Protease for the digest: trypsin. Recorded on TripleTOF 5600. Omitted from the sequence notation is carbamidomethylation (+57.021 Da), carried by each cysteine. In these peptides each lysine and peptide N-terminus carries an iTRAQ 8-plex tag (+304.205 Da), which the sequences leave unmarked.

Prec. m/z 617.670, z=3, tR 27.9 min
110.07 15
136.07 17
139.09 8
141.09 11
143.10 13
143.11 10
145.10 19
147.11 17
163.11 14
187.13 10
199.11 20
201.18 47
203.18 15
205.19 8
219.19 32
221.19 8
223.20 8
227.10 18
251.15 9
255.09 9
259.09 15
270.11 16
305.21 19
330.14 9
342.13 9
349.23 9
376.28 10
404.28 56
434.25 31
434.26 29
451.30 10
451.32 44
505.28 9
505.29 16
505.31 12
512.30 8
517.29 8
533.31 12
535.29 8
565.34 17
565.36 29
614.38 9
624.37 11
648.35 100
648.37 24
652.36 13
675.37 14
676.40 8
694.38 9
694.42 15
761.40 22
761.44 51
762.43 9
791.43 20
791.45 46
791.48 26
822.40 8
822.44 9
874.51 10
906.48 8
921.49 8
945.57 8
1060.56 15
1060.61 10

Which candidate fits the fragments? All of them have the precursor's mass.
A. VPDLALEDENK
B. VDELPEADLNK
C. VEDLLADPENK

Candidate C, VEDLLADPENK. How many b and y ions match? 3 for A, 5 for B and 11 for C.

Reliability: 99%
Labelled peaks:
whole tag 305.21
b1 404.28
y1 451.32
b2 533.31
y2 565.36
b3 648.35
y3-H2O 676.40
b4 761.44
y4 791.45
b5 874.51
y5 906.48
b6 945.57
b7 1060.56